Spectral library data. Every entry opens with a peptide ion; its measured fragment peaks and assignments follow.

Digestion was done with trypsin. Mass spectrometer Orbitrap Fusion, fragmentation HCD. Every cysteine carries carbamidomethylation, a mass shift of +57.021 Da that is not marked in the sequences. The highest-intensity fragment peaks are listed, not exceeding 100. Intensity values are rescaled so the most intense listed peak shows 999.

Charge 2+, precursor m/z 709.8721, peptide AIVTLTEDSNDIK
1234.621, 210 "y_11+"
1149.559, 51
1148.569, 44
1135.554, 539 "y_10+"
1117.545, 65 "y_10-H2O+"
1056.446, 137
1040.544, 40
1034.504, 324 "y_9+"
948.452, 61
921.514, 50
921.420, 729 "y_8+"
903.408, 58 "y_8-H2O+"
893.384, 100
876.366, 95
857.484, 42
848.464, 56
820.372, 260 "y_7+"
780.302, 35
772.379, 70
757.394, 42
756.380, 42
691.329, 142 "y_6+"
662.230, 98
646.355, 55
617.236, 32
576.301, 244 "y_5+"
561.180, 44
489.267, 50 "y_4+"
480.320, 75 "b_5-H2O+"
465.235, 38
453.247, 40
447.225, 65
446.205, 59
432.136, 65 "internal DSND"
414.245, 40
385.246, 188 "b_4+"
384.155, 31
381.250, 82
376.154, 35
375.223, 42 "y_3+"
367.235, 335 "b_4-H2O+"
365.106, 116
348.154, 31
346.126, 36 "internal TED"
314.208, 35 "internal IVT"
314.172, 35
308.089, 51
298.214, 57
296.198, 116 "internal IVT-H2O"
292.130, 54
286.177, 57
285.156, 30
284.198, 251 "b_3+"
277.156, 40
270.106, 32
268.165, 42
264.102, 90
263.140, 41
260.197, 148 "y_2+"
254.149, 33
251.068, 171
249.160, 126
247.108, 36
242.151, 46
239.176, 57
235.143, 34
235.108, 35
229.119, 40 "internal DI"
227.175, 68
226.119, 33
223.156, 40
215.139, 108 "internal TL"
213.160, 56 "internal IV"
207.080, 136
201.124, 324 "internal VT"
200.140, 74
200.102, 31
187.144, 167 "internal TL-CO"
186.087, 40
185.165, 137 "internal IV-CO"
185.129, 999 "b_2+"
183.113, 91 "internal VT-H2O"
175.119, 86
173.461, 310
173.128, 98 "internal VT-CO"
172.072, 110
171.113, 48
169.134, 30
161.074, 41
159.076, 35
157.134, 902 "a_2+"
157.097, 37
150.058, 341
147.113, 132 "y_1+"
143.118, 52
136.076, 324
133.061, 53
133.032, 52
130.086, 78 "y_1-NH3+"
129.102, 131 "y_1-H2O+"
Confidence: 99%

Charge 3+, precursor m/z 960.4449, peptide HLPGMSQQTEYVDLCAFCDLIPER
1795.881, 46
1794.883, 37
1599.747, 72 "b_14+"
1508.689, 50 "y_12+"
1496.694, 37
1486.673, 99 "b_13+"
1415.671, 35
1394.659, 37
1393.683, 56
1380.177, 43
1371.636, 109 "b_12+"
1349.630, 41
1322.626, 52
1300.643, 35
1297.634, 39
1295.625, 40
1291.656, 43
1289.638, 37
1284.624, 38
1280.577, 116 "y_10+"
1279.613, 41
1275.636, 36
1272.567, 77 "b_11+"
1234.577, 48
1233.626, 44
1204.611, 38
1202.622, 78
1200.622, 119
1199.620, 79
1198.599, 44
1191.600, 42
1186.581, 40
1165.555, 41
1163.543, 40
1151.569, 38
1144.575, 60
1126.558, 36
1120.544, 92 "y_9+"
1109.502, 130 "b_10+"
1091.542, 50
1085.499, 55
1084.500, 48
1075.555, 42
1070.548, 50
1049.508, 102 "y_8+"
1031.519, 38
998.461, 50
962.471, 62
957.475, 50
956.472, 47
951.471, 46
950.456, 38
935.419, 40
902.440, 78 "y_7+"
900.514, 47
879.417, 42 "b_8+"
829.420, 42
742.406, 39 "y_6+"
636.786, 41 "b_11++"
536.265, 37 "b_5+"
514.297, 104 "y_4+"
494.171, 35 "internal AFCD"
423.131, 42 "internal FCD"
401.214, 999 "y_3+"
378.224, 45
364.150, 56
355.196, 47
328.186, 72 "internal VDL"
318.145, 41
294.180, 44
293.112, 50
265.118, 43
263.138, 58
260.196, 36
254.149, 35
251.149, 52 "b_2+"
249.159, 41
244.165, 39
243.133, 52
242.149, 68
229.118, 63
228.134, 51
227.102, 47
226.118, 52
215.139, 73
213.159, 45
212.103, 45
211.144, 52
201.123, 93
197.128, 72
187.143, 60
185.164, 62
185.128, 37
183.149, 53
175.118, 181 "y_1+"
173.465, 187
173.456, 41
169.133, 60
163.111, 61
159.091, 43
Confidence: 99%

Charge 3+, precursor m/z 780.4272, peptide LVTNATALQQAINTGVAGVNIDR
1438.721, 107
1437.719, 104
1434.730, 107
1433.729, 102
1420.729, 127
1419.719, 127
1323.714, 193
1235.648, 104
1228.660, 139 "y_12+"
1215.630, 131
1210.643, 254 "y_12-H2O+"
1177.522, 147
1119.584, 279
1118.579, 124
1115.579, 577 "y_11+"
1111.606, 227 "b_11+"
1110.531, 106
1106.577, 107
1104.072, 110
1102.556, 188
1101.557, 129
1097.562, 676 "y_11-H2O+"
1054.561, 122
1015.556, 109
1012.531, 126
1010.530, 173
1001.534, 262 "y_10+"
987.515, 106
974.522, 109
963.426, 169
926.466, 268
916.492, 309
912.506, 115 "b_9+"
904.499, 167
900.486, 640 "y_9+"
897.445, 999
863.495, 105
843.466, 225 "y_8+"
834.451, 282
833.953, 220
831.945, 377
748.410, 208
747.403, 167
744.400, 894 "y_7+"
742.412, 141
739.902, 156
710.368, 101
677.375, 159
673.362, 658 "y_6+"
671.369, 113 "b_7+"
653.361, 111 "b_7-H2O+"
616.340, 145 "y_5+"
556.308, 160
547.238, 151
530.263, 266
520.790, 111
517.272, 222 "y_4+"
499.288, 171 "b_5+"
417.180, 135
348.158, 509
326.170, 155
314.207, 148 "b_3+"
298.175, 130
293.113, 115
290.146, 104 "y_2+"
277.118, 102
272.171, 107
251.102, 155
249.159, 104
244.165, 775
244.092, 112
243.133, 117
242.149, 207
235.074, 344
229.118, 141
228.133, 171 "internal GVA"
227.175, 238
226.155, 130
226.118, 105
216.097, 298
215.138, 156
215.102, 108
213.159, 352 "b_2+"
211.144, 169
207.113, 156
201.123, 341
199.180, 232
197.128, 114
187.144, 150
185.164, 653 "a_2+"
185.128, 100
183.149, 178
177.102, 101
175.118, 444 "y_1+"
173.464, 460
173.128, 115
171.112, 127
171.091, 101
163.111, 151
157.133, 140
Confidence: 99%

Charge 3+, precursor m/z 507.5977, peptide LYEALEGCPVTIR
1020.542, 29
931.465, 34 "y_8+"
890.437, 64
888.489, 43
885.480, 58
873.477, 71
857.508, 84
802.422, 130 "y_7+"
792.443, 47
789.434, 210
786.370, 47
774.410, 133
759.460, 101
722.370, 36
719.360, 48 "b_6+"
690.365, 64
659.860, 31
654.360, 45
645.367, 54
601.333, 30
590.317, 94 "b_5+"
585.371, 999 "y_5+"
573.360, 30
562.323, 43 "a_5+"
516.324, 36
509.615, 53
505.277, 33
504.281, 39
488.318, 144 "y_4+"
477.234, 127 "b_4+"
443.214, 30 "internal EALE"
436.255, 71
406.197, 80 "b_3+"
389.250, 257 "y_3+"
369.176, 28
364.150, 77 "internal YEA"
345.192, 32
314.171, 49 "internal EAL"
300.155, 28 "internal LEG"
298.176, 42 "internal PVT"
295.144, 30
293.189, 241 "y_5++"
293.113, 51
288.203, 42 "y_2+"
277.155, 101 "b_2+"
272.173, 32
263.140, 63
261.159, 30
260.197, 71
258.144, 28
249.159, 180 "a_2+"
246.181, 30
244.165, 69
243.134, 63
242.150, 31
235.107, 27
233.165, 48
233.131, 31
230.077, 38
229.118, 61
228.134, 33
227.175, 109
219.149, 39
215.139, 80
213.160, 47
213.123, 28
209.128, 56
207.113, 29
201.123, 202
201.087, 31
200.139, 32
199.180, 288
199.086, 50
197.128, 74
187.144, 80
187.107, 32
186.087, 56
185.165, 93
185.128, 104
183.149, 32
183.112, 42
175.119, 184 "y_1+"
173.460, 39
173.128, 67
171.113, 27
171.091, 48
169.133, 114
169.061, 45
163.111, 31
159.092, 32
158.092, 34 "y_1-NH3+"
157.133, 119
153.138, 34
147.113, 180
144.080, 50
143.118, 55
136.076, 289 "imm(Y)"
133.043, 137 "imm(C(cam))"
130.086, 97
129.102, 165
Confidence: 99%